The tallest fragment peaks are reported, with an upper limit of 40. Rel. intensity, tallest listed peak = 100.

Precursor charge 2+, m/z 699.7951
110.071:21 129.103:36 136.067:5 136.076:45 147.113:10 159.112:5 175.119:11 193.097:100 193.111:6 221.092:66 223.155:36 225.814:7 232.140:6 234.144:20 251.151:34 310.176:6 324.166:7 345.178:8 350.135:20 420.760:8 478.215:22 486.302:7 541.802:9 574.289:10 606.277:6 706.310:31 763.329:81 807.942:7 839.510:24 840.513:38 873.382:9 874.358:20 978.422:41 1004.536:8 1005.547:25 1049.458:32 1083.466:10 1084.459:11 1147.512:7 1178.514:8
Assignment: GYEASQGPMDESK
Confidence: firm, 99%
Chemical formula: C57H87N15O24S
Share of listed intensity explained: 63%
Bonds covered: 8 of 12
Observed mass: 1397.576 Da
Matched peaks:
| m/z | ion |
|---|---|
| 129.103 | y1-H2O |
| 136.076 | imm(Y) |
| 147.113 | y1 |
| 193.097 | a2 |
| 221.092 | b2 |
| 234.144 | y2 |
| 345.178 | y3-H2O |
| 350.135 | b3 |
| 478.215 | y4 |
| 706.310 | y6 |
| 763.329 | y7 |
| 873.382 | y8-H2O |
| 874.358 | y8-NH3 |
| 978.422 | y9 |
| 1049.458 | y10 |

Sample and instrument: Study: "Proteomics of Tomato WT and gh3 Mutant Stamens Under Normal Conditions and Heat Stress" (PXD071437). Species sampled: Solanum lycopersicum. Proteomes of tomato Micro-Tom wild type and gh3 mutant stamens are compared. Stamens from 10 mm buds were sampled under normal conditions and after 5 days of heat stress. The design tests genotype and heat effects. Sample details: strain: Micro-Tom; material: stamens from 10 mm floral buds. The protease here was trypsin. These spectra were measured on Q Exactive.